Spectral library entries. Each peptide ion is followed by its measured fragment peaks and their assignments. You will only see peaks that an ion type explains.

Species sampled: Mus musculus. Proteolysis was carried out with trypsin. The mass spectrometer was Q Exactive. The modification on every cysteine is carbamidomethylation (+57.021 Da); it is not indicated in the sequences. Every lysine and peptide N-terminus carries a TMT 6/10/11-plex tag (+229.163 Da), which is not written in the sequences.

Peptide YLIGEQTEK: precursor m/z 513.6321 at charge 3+
101.071 14 imm Q
102.055 29 imm E
159.077 10 int(GE-CO)
187.072 29 int(GE)
203.103 4 int(TE-CO)
213.087 8 int(TE-H2O)
230.170 37 intact tag
231.098 3 int(TE)
244.158 10 y2-H2O²⁺
297.119 3 int(GEQ-H2O)
315.130 3 int(GEQ)
358.711 12 y4-H2O²⁺
365.240 6 a1
376.276 85 y1
393.234 33 b1
478.324 8 a2
487.309 17 y2-H2O
505.319 65 y2
506.319 100 b2
507.961 3 p-NH3³⁺
588.356 5 y3-H2O
591.408 6 a3
606.367 59 y3
619.402 62 b3
676.424 55 b4
717.399 15 y4-NH3
734.427 6 y4
777.473 15 a5
805.466 45 b5
933.523 8 b6
Confidence: firm, 99%

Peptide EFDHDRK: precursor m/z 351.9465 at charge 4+
110.072 48 imm H
120.081 80 imm F
230.171 100 intact tag
253.094 5 int(DH)
262.160 50 y4³⁺
266.693 37 y2²⁺
324.207 44 y3²⁺
331.219 22 a1
343.836 36 b6³⁺
347.444 43 p-H2O⁴⁺
347.696 30 p-H2O⁴⁺ 13C
359.213 78 b1
376.278 14 y1
384.223 10 y4-NH3²⁺
392.736 89 y4²⁺
441.244 7 y5-H2O²⁺
441.738 4 y5-NH3²⁺
450.250 36 y5²⁺
478.286 8 a2
506.283 28 b2
515.273 4 y6-NH3²⁺
523.783 8 y6²⁺
621.310 40 b3
Confidence: firm, 99%

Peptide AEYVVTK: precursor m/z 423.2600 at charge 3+
136.076 21 imm Y
173.129 10 int(VT-CO)
201.124 8 int(VT)
230.171 29 intact tag
239.165 4 y2²⁺
273.212 4 a1
279.694 2 y3-H2O²⁺
301.209 6 b1
376.276 61 y1
402.256 7 a2
430.250 57 b2
459.313 3 y2-H2O
477.324 97 y2
558.384 8 y3-H2O
565.320 16 a3
576.393 34 y3
593.314 100 b3
664.388 11 a4
692.383 51 b4
791.452 4 b5
Confidence: firm, 99%

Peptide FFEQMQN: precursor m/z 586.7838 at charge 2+
101.071 24 imm Q
102.055 8 imm E
104.053 48 imm M
120.081 13 imm F
133.061 25 y1
230.170 33 intact tag
240.098 3 int(EQ-H2O)
243.109 31 y2-H2O
244.092 22 y2-NH3
258.109 3 int(EQ)
260.107 14 int(QM)
261.119 10 y2
349.245 7 a1
375.137 4 y3-NH3
377.240 24 b1
496.309 4 a2
524.305 29 b2
625.356 11 a3
653.350 60 b3
753.414 21 a4
763.397 3 b4-H2O
764.382 5 b4-NH3
781.409 100 b4
884.457 10 a5
895.426 3 b5-NH3
912.450 18 b5
1040.503 5 b6
Confidence: firm, 99%

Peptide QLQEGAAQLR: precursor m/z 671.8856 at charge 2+
101.071 10 imm Q
112.087 5 imm R-NH3
158.093 15 y1-NH3
175.119 71 y1
200.104 7 int(AQ)
230.170 100 intact tag
271.177 16 y2-NH3
330.234 31 a1
358.229 75 b1
443.324 6 a2
471.314 36 b2
487.301 6 y4
571.378 5 a3
599.371 19 b3
615.357 46 y6
662.876 14 p-H2O²⁺
663.372 45 p-NH3²⁺
728.412 27 b4
744.405 18 y7
785.436 22 b5
856.472 26 b6
872.465 28 y8
927.515 28 b7
985.547 49 y9
1055.565 26 b8
1168.633 14 b9
Confidence: firm, 99%